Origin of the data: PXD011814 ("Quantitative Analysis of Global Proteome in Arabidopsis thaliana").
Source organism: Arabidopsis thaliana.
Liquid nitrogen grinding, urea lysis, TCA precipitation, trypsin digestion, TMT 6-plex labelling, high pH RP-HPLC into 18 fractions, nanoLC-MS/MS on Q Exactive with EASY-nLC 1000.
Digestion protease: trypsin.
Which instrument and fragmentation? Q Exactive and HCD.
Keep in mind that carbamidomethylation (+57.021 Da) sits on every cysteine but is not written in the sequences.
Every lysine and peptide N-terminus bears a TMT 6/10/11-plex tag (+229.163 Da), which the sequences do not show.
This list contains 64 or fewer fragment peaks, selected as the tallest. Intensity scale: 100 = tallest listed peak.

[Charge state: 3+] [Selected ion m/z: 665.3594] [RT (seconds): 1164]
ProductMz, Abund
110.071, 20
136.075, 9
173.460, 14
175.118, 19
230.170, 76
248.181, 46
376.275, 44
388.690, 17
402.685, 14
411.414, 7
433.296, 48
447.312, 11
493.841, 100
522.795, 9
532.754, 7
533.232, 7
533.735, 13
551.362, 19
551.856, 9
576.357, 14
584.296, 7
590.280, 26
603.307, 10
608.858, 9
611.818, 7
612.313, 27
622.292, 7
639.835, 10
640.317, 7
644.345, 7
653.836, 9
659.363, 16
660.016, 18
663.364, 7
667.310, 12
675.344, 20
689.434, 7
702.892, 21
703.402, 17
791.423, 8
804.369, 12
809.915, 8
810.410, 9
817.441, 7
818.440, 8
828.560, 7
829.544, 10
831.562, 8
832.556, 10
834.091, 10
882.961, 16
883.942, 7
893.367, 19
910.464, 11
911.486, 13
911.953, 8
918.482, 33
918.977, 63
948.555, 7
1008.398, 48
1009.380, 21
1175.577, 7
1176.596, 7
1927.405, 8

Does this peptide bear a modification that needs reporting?
Nope.

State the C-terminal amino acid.
Lysine, symbol K.

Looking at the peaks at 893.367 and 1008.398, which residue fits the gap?
The step is 115.031; aspartate (D) has residue mass 115.027 and matches it.

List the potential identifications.
MNDGMDDGPVKK
Confidence: very strong

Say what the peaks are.
230.17 -> whole tag | 376.28 -> y1+ | 493.84 -> y5++ | 551.36 -> y6++ | 590.28 -> b3+ | 608.86 -> y7++ | 659.36 -> prec-H2O+++ | 702.89 -> y9++ | 809.92 -> b11++ | 810.41 -> b11++ M+1 | 817.44 -> y11++ | 893.37 -> b6+ | 1008.40 -> b7+

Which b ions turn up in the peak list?
b3, b6, b7 and b11.

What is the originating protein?
ABC transporter F family member 3 (ABCF3, Q8H0V6), residues 98 to 109 (not unique: other genes encoding it, 2).

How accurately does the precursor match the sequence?
The calculated m/z comes out at 665.3600, for an error of -0.9 ppm.